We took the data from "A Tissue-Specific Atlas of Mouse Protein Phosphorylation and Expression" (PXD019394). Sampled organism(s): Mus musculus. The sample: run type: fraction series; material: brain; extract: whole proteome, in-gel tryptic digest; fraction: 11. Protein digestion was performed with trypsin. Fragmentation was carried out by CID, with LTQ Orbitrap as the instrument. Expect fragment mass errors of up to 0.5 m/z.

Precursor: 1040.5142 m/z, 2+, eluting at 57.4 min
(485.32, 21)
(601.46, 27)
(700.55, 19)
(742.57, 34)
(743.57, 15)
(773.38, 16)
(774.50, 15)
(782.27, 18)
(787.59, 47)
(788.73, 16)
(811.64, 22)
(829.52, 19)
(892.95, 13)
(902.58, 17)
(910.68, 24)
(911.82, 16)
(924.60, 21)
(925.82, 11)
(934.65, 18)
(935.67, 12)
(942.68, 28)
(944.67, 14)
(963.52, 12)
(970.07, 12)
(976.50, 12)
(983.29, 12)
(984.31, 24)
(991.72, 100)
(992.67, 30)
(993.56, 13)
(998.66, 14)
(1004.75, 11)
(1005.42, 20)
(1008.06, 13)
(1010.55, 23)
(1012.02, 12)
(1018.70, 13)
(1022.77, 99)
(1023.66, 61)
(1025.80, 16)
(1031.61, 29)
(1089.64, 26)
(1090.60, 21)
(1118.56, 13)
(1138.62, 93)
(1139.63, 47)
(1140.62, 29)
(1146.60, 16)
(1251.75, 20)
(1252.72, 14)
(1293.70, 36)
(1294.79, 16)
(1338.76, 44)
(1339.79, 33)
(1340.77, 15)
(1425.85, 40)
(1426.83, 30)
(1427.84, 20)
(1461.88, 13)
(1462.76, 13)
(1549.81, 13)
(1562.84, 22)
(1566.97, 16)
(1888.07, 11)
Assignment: LFQEHSSIFGFSVSHTTR, 0.99
PTMs: none
Elemental formula: C94H138N26O28
Intensity explained: 65%
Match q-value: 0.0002
From protein: Guanylate kinase (Guk1, Q64520)
Protein positions: 24-41
Organism: Mus musculus
Interpreted peaks: y5 at 601.46, y6 at 700.55, b6 at 742.57, b6 iso1 at 743.57, y14(2+) at 782.27, y7 at 787.59, y7 iso1 at 788.73, b7-H2O at 811.64, b7 at 829.52, y16(2+) at 910.68, b8-H2O at 924.60, y8 at 934.65, y8 iso1 at 935.67, b8 at 942.68, y17(2+) at 984.31, y9 at 991.72, y9 iso1 at 992.67, parent-H2O(2+) at 1031.61, b9 at 1089.64, b9 iso1 at 1090.60, y10 at 1138.62, y10 iso1 at 1139.63, b10 at 1146.60, y11 at 1251.75, y11 iso1 at 1252.72, b11 at 1293.70, b11 iso1 at 1294.79, y12 at 1338.76, y12 iso1 at 1339.79, y13 at 1425.85, y13 iso1 at 1426.83, b13-H2O at 1461.88, b13-NH3 at 1462.76, b14-NH3 at 1549.81, y14 at 1562.84, b14 at 1566.97, b17-H2O at 1888.07